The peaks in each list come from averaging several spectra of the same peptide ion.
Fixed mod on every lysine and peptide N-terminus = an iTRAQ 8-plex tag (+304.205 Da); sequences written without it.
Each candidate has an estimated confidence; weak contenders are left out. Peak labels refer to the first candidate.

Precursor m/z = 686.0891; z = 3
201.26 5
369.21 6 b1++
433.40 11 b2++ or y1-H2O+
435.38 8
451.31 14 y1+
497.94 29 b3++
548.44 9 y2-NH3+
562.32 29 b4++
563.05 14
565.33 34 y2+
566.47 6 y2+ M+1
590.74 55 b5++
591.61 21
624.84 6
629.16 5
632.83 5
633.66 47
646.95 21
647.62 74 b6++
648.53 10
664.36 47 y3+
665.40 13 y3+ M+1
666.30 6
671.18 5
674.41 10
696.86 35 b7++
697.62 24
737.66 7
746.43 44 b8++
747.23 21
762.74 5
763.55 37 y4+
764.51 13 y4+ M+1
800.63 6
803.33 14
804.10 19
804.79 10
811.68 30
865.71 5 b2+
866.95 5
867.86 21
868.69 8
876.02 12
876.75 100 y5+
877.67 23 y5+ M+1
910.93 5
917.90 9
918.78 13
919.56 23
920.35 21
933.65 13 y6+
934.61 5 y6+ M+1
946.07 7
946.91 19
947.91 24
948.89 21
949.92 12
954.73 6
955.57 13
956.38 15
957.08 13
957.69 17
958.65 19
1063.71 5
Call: KQEEGIVVNK (high, 99%)
PTMs: only the fixed ones; Calculated mass: 2055.2456 Da; Species: Arabidopsis thaliana; Stretches of unproven order: none

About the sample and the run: The material is from Arabidopsis thaliana. Fragmentation was carried out by CID. Fragments were measured at unit resolution, so match them within 0.5 m/z.